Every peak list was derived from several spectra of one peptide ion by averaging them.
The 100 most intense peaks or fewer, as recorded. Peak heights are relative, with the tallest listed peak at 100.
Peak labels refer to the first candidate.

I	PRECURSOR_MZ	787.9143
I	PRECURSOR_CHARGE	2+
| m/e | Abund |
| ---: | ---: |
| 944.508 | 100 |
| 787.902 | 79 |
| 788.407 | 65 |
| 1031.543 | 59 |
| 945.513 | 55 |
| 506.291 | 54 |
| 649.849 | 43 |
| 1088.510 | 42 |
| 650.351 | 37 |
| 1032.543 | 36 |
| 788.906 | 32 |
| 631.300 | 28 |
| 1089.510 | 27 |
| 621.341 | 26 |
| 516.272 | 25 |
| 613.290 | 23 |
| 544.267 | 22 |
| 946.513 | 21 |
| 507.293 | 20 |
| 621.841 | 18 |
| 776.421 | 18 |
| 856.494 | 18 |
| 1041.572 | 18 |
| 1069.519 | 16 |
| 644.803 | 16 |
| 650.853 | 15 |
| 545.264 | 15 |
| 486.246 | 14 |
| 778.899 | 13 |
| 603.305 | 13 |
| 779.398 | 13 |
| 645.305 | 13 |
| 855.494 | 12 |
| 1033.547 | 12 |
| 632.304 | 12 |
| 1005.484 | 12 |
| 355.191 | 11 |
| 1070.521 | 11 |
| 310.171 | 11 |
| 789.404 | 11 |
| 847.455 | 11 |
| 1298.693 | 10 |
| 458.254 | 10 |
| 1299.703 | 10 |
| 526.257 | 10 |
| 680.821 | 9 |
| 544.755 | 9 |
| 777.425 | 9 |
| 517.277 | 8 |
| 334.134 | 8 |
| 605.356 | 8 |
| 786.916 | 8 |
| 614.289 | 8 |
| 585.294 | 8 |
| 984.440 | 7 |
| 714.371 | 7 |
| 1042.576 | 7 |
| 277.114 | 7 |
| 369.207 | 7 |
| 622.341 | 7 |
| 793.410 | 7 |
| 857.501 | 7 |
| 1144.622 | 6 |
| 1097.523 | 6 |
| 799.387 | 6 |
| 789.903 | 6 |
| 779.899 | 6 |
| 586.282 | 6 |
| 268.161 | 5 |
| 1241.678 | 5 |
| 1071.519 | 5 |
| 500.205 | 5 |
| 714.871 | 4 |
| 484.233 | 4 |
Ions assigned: 310.171 -> y2 +YK; 506.291 -> y4 +PV; 605.356 -> y5 +V; 776.421 -> y7 +GN; 847.455 -> y8 +A; 944.508 -> y9 +P; 1031.543 -> y10 +S; 516.272 -> y10^2+; 1144.622 -> y11 +I; 1241.678 -> y12 +P; 621.341 -> y12^2+; 1298.693 -> y13 +G; 649.849 -> y13^2+; 714.371 -> y14^2+ +E; 277.114 -> b2 +FE; 334.134 -> b3 +G; 544.267 -> b5 +PI; 631.300 -> b6 +S; 799.387 -> b8 +PA; 1069.519 -> b11 +GNV; 526.257 -> b5-18; 613.290 -> b6-18; 603.305 -> a6; 778.899 -> precursor-18^2+; 787.902 -> precursor^2+; 268.161 -> int. GPI; 355.191 -> int. GPIS; 369.207 -> int. ISPA; 507.293 -> y4 iso1; 545.264 -> b5 iso1; 614.289 -> b6-18 iso1; 621.841 -> y12^2+ iso1; 622.341 -> y12^2+ iso2; 632.304 -> b6 iso1; 650.351 -> y13^2+ iso1; 650.853 -> y13^2+ iso2; 714.871 -> y14^2+ iso1; 777.425 -> y7 iso1; 779.398 -> precursor-18^2+ iso1; 779.899 -> precursor-18^2+ iso2; 788.407 -> precursor^2+ iso1; 788.906 -> precursor^2+ iso2; 789.404 -> precursor^2+ iso3; 945.513 -> y9 iso1; 946.513 -> y9 iso2; 1032.543 -> y10 iso1; 1033.547 -> y10 iso2; 1070.521 -> b11 iso1; 1071.519 -> b11 iso2; 1299.703 -> y13 iso1
Peptide candidates: {"FEGPISPAGNVPVYK": "secure"}
PTMs: none; Calculated monoisotopic mass: 1573.8140 Da; Bonds covered: 11 of 14; Order taken from the database: G9-N10, P12-V13, Y14-K15

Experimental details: Organism: Zea mays. Ion dissociation was performed by CID.